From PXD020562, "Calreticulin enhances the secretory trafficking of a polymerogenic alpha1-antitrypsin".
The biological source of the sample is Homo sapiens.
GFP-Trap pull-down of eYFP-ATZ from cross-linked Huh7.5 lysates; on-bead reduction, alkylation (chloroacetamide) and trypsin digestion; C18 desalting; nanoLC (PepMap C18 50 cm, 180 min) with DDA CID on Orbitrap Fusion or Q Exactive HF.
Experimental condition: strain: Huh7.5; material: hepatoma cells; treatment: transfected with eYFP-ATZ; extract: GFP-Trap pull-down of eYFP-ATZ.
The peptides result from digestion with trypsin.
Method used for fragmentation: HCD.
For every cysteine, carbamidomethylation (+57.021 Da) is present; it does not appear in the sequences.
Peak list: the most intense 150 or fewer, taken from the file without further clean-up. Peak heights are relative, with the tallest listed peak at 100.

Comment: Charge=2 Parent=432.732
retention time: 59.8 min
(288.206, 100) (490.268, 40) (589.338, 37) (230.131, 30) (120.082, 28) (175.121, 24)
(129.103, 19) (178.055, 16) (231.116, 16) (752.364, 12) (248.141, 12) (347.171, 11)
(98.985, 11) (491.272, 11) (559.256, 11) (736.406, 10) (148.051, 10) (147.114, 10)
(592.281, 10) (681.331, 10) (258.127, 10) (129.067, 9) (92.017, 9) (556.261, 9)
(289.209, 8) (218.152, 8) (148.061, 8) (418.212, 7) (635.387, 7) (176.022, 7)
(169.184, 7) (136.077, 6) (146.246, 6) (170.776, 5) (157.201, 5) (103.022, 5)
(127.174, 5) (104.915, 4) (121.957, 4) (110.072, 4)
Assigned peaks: 175.121 [y1 +R], 288.206 [y2 +L], 490.268 [y4 +SD], 589.338 [y5 +V], 736.406 [y6 +F], 258.127 [b2-H2O], 559.256 [b5-H2O], 248.141 [a2], 120.082 [imm F], 289.209 [y2 M+1], 491.272 [y4 M+1]
Peptide matches:
* QFVSDLR [confident]
Calculated mass: 863.4501 Da
Backbone bonds with an ion: 5 of 6
Measured neutral mass: 863.449 Da
Residues the ladder does not order: S4-D5